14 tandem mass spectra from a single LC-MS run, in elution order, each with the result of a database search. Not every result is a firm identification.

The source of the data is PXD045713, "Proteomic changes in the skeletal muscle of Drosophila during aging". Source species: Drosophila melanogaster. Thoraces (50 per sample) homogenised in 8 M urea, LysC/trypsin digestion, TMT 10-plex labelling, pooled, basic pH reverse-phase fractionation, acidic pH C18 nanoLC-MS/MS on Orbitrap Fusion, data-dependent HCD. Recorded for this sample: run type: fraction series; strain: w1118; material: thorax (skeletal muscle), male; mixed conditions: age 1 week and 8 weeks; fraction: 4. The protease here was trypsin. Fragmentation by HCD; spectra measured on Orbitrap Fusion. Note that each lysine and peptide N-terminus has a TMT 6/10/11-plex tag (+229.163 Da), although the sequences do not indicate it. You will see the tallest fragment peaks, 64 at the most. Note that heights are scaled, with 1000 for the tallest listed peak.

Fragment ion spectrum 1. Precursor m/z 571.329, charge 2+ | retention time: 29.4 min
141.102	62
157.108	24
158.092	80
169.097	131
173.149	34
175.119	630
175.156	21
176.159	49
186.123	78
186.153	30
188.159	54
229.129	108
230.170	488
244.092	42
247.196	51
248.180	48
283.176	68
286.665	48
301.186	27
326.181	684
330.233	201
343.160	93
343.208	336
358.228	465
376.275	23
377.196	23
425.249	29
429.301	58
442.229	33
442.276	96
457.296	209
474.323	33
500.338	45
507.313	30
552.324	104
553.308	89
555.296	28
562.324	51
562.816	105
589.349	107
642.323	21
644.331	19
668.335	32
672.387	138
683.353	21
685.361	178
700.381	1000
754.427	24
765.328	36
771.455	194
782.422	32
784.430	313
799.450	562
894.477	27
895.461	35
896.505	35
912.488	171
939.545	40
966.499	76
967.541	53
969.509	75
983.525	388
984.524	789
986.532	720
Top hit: QVDQVPAR
Confidence: 90%
Calculated mass: 1140.6454 Da
Species: Drosophila melanogaster
Observed mass: 1140.643 Da
Order not fixed by the main ion series: D3-Q4
Peak identities: internal PA-CO = 141.10, y1-H2O+ = 157.11, y1-NH3+ = 158.09, internal PA = 169.10, y1+ = 175.12, y2-NH3+ = 229.13, cleaved tag = 230.17, internal DQ = 244.09, y3-NH3+ = 326.18, a1+ = 330.23, internal VDQ = 343.16, y3+ = 343.21, b1+ = 358.23, y4-NH3+ = 425.25, a2+ = 429.30, internal VDQV = 442.23, y4+ = 442.28, b2+ = 457.30, y5-NH3+ = 553.31, b3-NH3+ = 555.30, p-H2O++ = 562.32, p-NH3++ = 562.82, y6-NH3+ = 668.34, a4+ = 672.39, b4-NH3+ = 683.35, y6+ = 685.36, b4+ = 700.38, a5+ = 771.46, b5-NH3+ = 782.42, y7+ = 784.43, b5+ = 799.45, b6+ = 896.51, a7+ = 939.55, b7+ = 967.54

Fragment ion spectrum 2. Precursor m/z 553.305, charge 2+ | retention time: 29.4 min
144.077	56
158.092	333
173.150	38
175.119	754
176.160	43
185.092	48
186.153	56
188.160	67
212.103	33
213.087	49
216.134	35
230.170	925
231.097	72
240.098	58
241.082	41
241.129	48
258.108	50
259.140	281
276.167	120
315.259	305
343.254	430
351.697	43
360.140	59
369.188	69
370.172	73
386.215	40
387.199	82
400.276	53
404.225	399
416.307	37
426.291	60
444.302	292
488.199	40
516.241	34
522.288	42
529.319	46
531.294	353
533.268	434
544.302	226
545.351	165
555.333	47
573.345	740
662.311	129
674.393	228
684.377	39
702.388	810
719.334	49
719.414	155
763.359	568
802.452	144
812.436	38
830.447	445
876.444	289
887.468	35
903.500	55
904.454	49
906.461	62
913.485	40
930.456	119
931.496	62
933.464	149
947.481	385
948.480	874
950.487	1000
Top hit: LTEEQTR
Confidence: 95%
Calculated mass: 1104.5978 Da
Observed mass: 1104.595 Da
Order not fixed by the main ion series: none
Peak identities: y1-NH3+ = 158.09, y1+ = 175.12, internal TE-H2O = 213.09, cleaved tag = 230.17, internal TE = 231.10, internal EQ-H2O = 240.10, internal EQ = 258.11, y2-NH3+ = 259.14, y2+ = 276.17, a1+ = 315.26, b1+ = 343.25, internal TEE = 360.14, y3-H2O+ = 386.22, y3-NH3+ = 387.20, y3+ = 404.23, a2+ = 416.31, b2-H2O+ = 426.29, b2+ = 444.30, internal TEEQ = 488.20, y4-NH3+ = 516.24, y4+ = 533.27, p-H2O++ = 544.30, a3+ = 545.35, b3-H2O+ = 555.33, b3+ = 573.35, y5+ = 662.31, a4+ = 674.39, b4-H2O+ = 684.38, b4+ = 702.39, y6+ = 763.36, a5+ = 802.45, b5-H2O+ = 812.44, b5+ = 830.45, a6+ = 903.50, b6-H2O+ = 913.49, b6+ = 931.50

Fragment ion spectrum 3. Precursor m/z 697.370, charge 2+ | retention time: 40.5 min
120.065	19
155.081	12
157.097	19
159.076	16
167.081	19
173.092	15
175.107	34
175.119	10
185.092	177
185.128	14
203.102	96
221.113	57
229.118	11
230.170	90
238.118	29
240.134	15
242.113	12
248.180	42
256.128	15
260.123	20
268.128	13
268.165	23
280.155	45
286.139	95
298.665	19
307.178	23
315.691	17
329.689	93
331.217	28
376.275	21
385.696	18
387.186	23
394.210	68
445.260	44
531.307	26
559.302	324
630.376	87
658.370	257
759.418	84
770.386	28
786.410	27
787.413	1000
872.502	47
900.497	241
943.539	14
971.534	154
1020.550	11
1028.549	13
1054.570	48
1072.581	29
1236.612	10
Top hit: TNNVEIATTTT
Confidence: 99%
Calculated mass: 1392.7299 Da
Species: Drosophila melanogaster
Observed mass: 1392.725 Da
Order not fixed by the main ion series: none
Peak identities: y1+ = 120.07, internal AT-H2O = 155.08, internal AT = 173.09, internal IA = 185.13, y2-H2O+ = 203.10, y2+ = 221.11, internal VE = 229.12, cleaved tag = 230.17, b1+ = 331.22, b2+ = 445.26, a3+ = 531.31, b3+ = 559.30, a4+ = 630.38, b4+ = 658.37, a5+ = 759.42, b5-NH3+ = 770.39, b5+ = 787.41, a6+ = 872.50, b6+ = 900.50, a7+ = 943.54, b7+ = 971.53, b8-H2O+ = 1054.57, b8+ = 1072.58

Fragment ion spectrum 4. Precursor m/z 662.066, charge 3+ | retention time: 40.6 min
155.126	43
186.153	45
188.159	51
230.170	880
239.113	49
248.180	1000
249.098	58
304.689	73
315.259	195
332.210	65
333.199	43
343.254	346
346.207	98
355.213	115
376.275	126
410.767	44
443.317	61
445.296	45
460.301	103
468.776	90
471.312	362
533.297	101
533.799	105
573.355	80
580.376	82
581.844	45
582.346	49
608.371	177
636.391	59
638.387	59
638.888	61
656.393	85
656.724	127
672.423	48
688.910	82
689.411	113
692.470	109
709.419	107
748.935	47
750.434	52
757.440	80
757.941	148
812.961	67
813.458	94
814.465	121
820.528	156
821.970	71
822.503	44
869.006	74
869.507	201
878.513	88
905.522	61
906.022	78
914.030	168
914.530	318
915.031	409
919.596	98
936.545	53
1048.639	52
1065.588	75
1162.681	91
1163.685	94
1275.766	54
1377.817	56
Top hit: LQHPNVVFPALYK
Confidence: 25%
Observed mass: 1983.176 Da
Peak identities: cleaved tag = 230.17, b3++ = 304.69, a1+ = 315.26, b1+ = 343.25, y1+ = 376.28, a2+ = 443.32, b2+ = 471.31, a3+ = 580.38, b3+ = 608.37, p-NH3+++ = 656.39, p-NH3+++ isotope = 656.72, y10++ = 688.91, y10++ isotope = 689.41, y11++ = 757.44, y12-NH3++ = 812.96, y12-NH3++ isotope = 813.46

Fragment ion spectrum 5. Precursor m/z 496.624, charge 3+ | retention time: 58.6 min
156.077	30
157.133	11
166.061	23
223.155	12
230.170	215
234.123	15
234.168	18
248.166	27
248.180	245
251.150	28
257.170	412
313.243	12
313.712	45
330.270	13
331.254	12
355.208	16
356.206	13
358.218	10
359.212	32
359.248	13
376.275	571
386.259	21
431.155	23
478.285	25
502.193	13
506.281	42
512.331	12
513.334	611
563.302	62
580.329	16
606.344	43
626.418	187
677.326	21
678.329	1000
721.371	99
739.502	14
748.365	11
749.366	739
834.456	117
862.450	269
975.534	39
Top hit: EFLENLHK
Confidence: 65%
Observed mass: 1486.850 Da
Peak identities: internal LH-CO = 223.16, cleaved tag = 230.17, internal LH = 251.15, y2++ = 257.17, y3++ = 313.71, b1+ = 359.21, y1-NH3+ = 359.25, y1+ = 376.28, a2+ = 478.29, b2+ = 506.28, y2+ = 513.33, y3+ = 626.42, a5+ = 834.46, b5+ = 862.45, b6+ = 975.53

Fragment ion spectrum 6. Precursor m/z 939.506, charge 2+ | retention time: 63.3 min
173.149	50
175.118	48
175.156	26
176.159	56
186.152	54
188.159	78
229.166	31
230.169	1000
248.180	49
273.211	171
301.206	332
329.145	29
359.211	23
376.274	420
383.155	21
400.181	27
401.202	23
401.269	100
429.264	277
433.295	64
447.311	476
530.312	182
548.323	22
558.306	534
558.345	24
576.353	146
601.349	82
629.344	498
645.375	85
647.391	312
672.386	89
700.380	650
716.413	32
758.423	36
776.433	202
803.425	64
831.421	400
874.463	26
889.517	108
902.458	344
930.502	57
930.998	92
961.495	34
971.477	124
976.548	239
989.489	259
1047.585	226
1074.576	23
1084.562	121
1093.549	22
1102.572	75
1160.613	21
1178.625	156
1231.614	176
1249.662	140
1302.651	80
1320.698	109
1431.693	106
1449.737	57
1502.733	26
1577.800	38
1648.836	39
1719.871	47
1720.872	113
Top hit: AQEAAMASIEAEAK
Confidence: 99%
Calculated mass: 1876.9970 Da
Observed mass: 1876.997 Da
Order not fixed by the main ion series: none
Peak identities: cleaved tag = 230.17, a1+ = 273.21, b1+ = 301.21, internal QEA = 329.15, y1+ = 376.27, internal QEAA = 400.18, internal ASIE = 401.20, a2+ = 401.27, b2+ = 429.26, y2+ = 447.31, a3+ = 530.31, b3+ = 558.31, y3-H2O+ = 558.35, y3+ = 576.35, a4+ = 601.35, b4+ = 629.34, y4+ = 647.39, a5+ = 672.39, b5+ = 700.38, y5-H2O+ = 758.42, y5+ = 776.43, a6+ = 803.43, b6+ = 831.42, a7+ = 874.46, y6+ = 889.52, b7+ = 902.46, p-H2O++ = 930.50, p-NH3++ = 931.00, a8+ = 961.50, b8-H2O+ = 971.48, y7+ = 976.55, b8+ = 989.49, y8+ = 1047.59, a9+ = 1074.58, b9-H2O+ = 1084.56, b9+ = 1102.57, y9-H2O+ = 1160.61, y9+ = 1178.63, b10+ = 1231.61, y10+ = 1249.66, b11+ = 1302.65, y11+ = 1320.70, b12+ = 1431.69, y12+ = 1449.74, b13+ = 1502.73, y13+ = 1577.80

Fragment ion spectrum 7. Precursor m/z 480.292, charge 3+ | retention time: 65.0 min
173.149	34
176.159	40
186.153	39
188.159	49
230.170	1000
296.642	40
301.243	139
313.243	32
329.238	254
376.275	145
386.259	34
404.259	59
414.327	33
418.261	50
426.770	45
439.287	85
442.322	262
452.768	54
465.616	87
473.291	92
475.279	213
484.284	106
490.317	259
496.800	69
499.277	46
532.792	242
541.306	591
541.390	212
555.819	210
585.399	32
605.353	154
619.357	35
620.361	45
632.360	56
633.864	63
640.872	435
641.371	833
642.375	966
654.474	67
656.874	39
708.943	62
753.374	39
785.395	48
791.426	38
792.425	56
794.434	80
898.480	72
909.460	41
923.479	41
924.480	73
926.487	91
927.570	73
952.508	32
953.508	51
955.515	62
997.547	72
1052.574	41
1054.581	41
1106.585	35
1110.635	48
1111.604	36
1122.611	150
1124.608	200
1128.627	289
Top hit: no reliable match
Observed mass: 1437.854 Da

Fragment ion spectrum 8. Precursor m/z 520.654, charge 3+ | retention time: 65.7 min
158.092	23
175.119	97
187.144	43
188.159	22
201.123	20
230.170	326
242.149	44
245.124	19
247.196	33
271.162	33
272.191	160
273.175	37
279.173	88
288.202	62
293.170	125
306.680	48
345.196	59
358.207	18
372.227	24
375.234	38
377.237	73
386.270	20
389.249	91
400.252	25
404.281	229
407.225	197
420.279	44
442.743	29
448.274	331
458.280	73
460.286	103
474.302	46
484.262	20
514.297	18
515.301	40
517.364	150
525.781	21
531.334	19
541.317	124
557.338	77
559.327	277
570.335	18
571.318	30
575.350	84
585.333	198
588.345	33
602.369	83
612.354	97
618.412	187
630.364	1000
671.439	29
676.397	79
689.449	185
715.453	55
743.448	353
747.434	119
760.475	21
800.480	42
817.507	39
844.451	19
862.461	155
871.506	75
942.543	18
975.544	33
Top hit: no confident match
Observed mass: 1558.940 Da

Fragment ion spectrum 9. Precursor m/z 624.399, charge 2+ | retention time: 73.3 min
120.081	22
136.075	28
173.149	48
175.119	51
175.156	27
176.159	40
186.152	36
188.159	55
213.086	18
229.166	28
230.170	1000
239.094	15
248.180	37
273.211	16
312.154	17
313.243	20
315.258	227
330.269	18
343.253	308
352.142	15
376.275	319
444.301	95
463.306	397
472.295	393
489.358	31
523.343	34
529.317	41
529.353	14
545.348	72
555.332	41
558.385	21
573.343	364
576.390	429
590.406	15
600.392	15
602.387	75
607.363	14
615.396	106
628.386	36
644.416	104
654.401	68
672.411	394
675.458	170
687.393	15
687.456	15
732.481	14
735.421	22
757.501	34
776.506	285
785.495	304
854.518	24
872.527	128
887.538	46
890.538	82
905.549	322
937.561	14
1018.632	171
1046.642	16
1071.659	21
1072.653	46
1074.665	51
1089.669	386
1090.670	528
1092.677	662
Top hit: LETVLSK
Confidence: 95%
Calculated mass: 1246.7902 Da
Species: Drosophila melanogaster
Observed mass: 1246.783 Da
Order not fixed by the main ion series: none
Peak identities: cleaved tag = 230.17, a1+ = 315.26, b1+ = 343.25, y1+ = 376.28, a2+ = 444.30, y2+ = 463.31, b2+ = 472.30, a3+ = 545.35, b3-H2O+ = 555.33, y3-H2O+ = 558.39, b3+ = 573.34, y3+ = 576.39, p-H2O++ = 615.40, a4+ = 644.42, b4-H2O+ = 654.40, b4+ = 672.41, y4+ = 675.46, a5+ = 757.50, y5+ = 776.51, b5+ = 785.50, b6-H2O+ = 854.52, b6+ = 872.53, y6-H2O+ = 887.54, y6+ = 905.55

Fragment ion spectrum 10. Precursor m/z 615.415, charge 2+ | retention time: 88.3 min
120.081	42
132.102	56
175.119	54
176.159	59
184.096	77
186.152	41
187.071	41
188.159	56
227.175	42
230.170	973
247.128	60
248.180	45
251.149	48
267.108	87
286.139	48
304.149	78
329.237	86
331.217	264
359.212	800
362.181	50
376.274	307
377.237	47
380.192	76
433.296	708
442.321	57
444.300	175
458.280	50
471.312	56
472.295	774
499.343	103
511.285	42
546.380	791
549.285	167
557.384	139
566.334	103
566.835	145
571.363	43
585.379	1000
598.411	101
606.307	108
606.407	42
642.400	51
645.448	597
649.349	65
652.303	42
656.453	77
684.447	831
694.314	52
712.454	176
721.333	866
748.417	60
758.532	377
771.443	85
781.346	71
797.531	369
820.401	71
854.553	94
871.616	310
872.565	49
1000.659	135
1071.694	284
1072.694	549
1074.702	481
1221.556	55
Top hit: ELLVLGK
Confidence: 95%
Calculated mass: 1228.8161 Da
Species: Drosophila melanogaster
Observed mass: 1228.815 Da
Order not fixed by the main ion series: none
Peak identities: internal LL = 227.18, cleaved tag = 230.17, a1+ = 331.22, b1+ = 359.21, y1+ = 376.27, y2+ = 433.30, a2+ = 444.30, b2+ = 472.30, y3+ = 546.38, a3+ = 557.38, b3+ = 585.38, p-H2O++ = 606.41, y4+ = 645.45, a4+ = 656.45, b4+ = 684.45, y5+ = 758.53, b5+ = 797.53, b6+ = 854.55, y6+ = 871.62

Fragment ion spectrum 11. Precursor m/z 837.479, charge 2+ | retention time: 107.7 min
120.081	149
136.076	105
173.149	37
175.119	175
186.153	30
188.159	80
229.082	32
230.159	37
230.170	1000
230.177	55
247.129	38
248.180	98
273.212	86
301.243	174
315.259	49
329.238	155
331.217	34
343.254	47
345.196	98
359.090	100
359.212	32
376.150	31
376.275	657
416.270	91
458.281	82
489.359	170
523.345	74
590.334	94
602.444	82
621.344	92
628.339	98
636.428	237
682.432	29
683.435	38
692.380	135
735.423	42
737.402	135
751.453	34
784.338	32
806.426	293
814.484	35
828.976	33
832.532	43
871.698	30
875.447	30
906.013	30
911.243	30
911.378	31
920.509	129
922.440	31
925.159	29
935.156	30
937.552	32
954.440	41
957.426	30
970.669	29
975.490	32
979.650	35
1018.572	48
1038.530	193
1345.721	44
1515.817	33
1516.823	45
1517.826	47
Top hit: VSSSFVSDFIK
Confidence: 95%
Calculated mass: 1672.9442 Da
Species: Drosophila melanogaster
Observed mass: 1672.943 Da
Order not fixed by the main ion series: V6-S7
Peak identities: immonium F = 120.08, cleaved tag = 230.17, a1+ = 301.24, b1+ = 329.24, y1+ = 376.28, b2+ = 416.27, y2+ = 489.36, b4+ = 590.33, y3+ = 636.43, b5+ = 737.40, y4+ = 751.45, y6+ = 937.55, b8+ = 1038.53, y10+ = 1345.72

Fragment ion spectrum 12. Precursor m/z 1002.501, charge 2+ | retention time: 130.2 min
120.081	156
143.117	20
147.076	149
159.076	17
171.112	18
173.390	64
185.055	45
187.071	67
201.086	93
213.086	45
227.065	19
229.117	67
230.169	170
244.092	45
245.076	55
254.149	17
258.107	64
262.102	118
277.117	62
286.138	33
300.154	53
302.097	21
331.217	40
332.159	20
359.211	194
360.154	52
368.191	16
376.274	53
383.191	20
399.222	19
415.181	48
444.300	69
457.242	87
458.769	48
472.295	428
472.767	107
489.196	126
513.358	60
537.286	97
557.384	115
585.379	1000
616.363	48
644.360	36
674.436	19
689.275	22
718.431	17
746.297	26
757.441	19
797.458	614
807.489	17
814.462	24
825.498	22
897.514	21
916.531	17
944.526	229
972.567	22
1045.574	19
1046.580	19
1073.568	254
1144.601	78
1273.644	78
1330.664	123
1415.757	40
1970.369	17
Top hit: ELLPDFEAEGLLDADQ
Confidence: 99%
Calculated mass: 2002.9938 Da
Species: Drosophila melanogaster
Observed mass: 2002.987 Da
Order not fixed by the main ion series: P4-D5, L11-A14
Peak identities: immonium F = 120.08, internal GL-CO = 143.12, y1+ = 147.08, internal EG-CO = 159.08, internal GL = 171.11, internal EG = 187.07, internal EA = 201.09, internal PD = 213.09, internal LD = 229.12, cleaved tag = 230.17, y2-H2O+ = 244.09, y2-NH3+ = 245.08, internal AEG = 258.11, y2+ = 262.10, internal FE = 277.12, internal EGL = 300.15, internal DAD = 302.10, a1+ = 331.22, b1+ = 359.21, internal PDF = 360.15, internal GLLD = 399.22, internal LDAD = 415.18, a2+ = 444.30, b2+ = 472.30, internal PDFE = 489.20, a3+ = 557.38, b3+ = 585.38, internal PDFEAE = 689.28, b5+ = 797.46, a6+ = 916.53, b6+ = 944.53, a7+ = 1045.57, a7+ isotope = 1046.58, b7+ = 1073.57, b8+ = 1144.60, b9+ = 1273.64, b10+ = 1330.66

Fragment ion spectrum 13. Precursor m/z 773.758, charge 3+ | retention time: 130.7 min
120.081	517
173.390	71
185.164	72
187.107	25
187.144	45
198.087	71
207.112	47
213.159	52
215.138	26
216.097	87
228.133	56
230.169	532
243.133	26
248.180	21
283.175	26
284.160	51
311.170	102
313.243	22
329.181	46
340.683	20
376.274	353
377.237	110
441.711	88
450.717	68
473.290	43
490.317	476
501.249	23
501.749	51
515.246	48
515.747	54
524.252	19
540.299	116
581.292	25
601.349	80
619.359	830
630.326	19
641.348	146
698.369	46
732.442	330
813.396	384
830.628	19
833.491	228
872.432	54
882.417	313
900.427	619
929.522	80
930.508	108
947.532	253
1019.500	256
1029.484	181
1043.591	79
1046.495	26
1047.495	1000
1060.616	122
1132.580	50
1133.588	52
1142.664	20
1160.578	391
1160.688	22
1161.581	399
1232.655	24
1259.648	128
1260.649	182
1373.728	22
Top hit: FYTGDSFIVLNTIENK
Confidence: 99%
Calculated mass: 2318.2564 Da
Species: Drosophila melanogaster
Observed mass: 2318.252 Da
Order not fixed by the main ion series: none
Peak identities: immonium F = 120.08, internal IV-CO = 185.16, internal TI-CO = 187.14, internal NT-H2O = 198.09, internal IV = 213.16, internal TI = 215.14, internal NT = 216.10, internal LN = 228.13, cleaved tag = 230.17, internal IE = 243.13, internal LNT-H2O = 311.17, internal LNT = 329.18, y1+ = 376.27, b1+ = 377.24, y2-NH3+ = 473.29, y2+ = 490.32, b2+ = 540.30, y3-H2O+ = 601.35, y3+ = 619.36, b3+ = 641.35, b4+ = 698.37, y4+ = 732.44, b5+ = 813.40, y5+ = 833.49, a6+ = 872.43, b6-H2O+ = 882.42, b6+ = 900.43, y6-H2O+ = 929.52, y6-NH3+ = 930.51, y6+ = 947.53, a7+ = 1019.50, b7-H2O+ = 1029.48, y7-NH3+ = 1043.59, b7+ = 1047.50, y7+ = 1060.62, a8+ = 1132.58, a8+ isotope = 1133.59, y8-NH3+ = 1142.66, b8+ = 1160.58, b8+ isotope = 1161.58, b9+ = 1259.65, b9+ isotope = 1260.65

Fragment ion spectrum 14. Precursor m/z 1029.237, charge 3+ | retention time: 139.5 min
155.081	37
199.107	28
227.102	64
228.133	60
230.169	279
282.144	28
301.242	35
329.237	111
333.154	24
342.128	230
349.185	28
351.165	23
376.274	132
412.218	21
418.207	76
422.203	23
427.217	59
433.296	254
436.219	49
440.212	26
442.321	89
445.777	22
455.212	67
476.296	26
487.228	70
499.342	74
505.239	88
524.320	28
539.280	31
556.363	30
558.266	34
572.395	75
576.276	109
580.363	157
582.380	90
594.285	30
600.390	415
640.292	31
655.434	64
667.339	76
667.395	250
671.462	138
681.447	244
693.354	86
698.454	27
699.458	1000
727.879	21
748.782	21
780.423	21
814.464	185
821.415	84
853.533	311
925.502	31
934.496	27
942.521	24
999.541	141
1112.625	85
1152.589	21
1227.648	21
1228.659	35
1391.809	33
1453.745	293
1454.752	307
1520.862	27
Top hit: VLGTVPGPPSSAVQLPEDLGQFSFGK
Confidence: 99%
Calculated mass: 3084.6901 Da
Species: Drosophila melanogaster
Observed mass: 3084.689 Da
Order not fixed by the main ion series: P6-G7, P8-V13, Q14-L15, P16-E17
Peak identities: internal PG = 155.08, internal PE-CO = 199.11, internal PE = 227.10, internal VQ = 228.13, cleaved tag = 230.17, internal PPS = 282.14, a1+ = 301.24, b1+ = 329.24, internal GQF = 333.15, internal PED = 342.13, internal PGPP = 349.19, y1+ = 376.27, y2+ = 433.30, internal PGPPS = 436.22, internal PPSSA = 440.21, b2+ = 442.32, internal LPED = 455.21, b3+ = 499.34, internal PPSSAV = 539.28, a4+ = 572.40, y3+ = 580.36, b4-H2O+ = 582.38, b4+ = 600.39, internal PEDLGQ = 640.29, y4+ = 667.40, a5+ = 671.46, b5-H2O+ = 681.45, b5+ = 699.46, y5+ = 814.46, b7+ = 853.53, y6-NH3+ = 925.50, y6+ = 942.52, y7+ = 999.54, y8+ = 1112.63, y9+ = 1227.65, b13+ = 1391.81, y11+ = 1453.75, y11+ isotope = 1454.75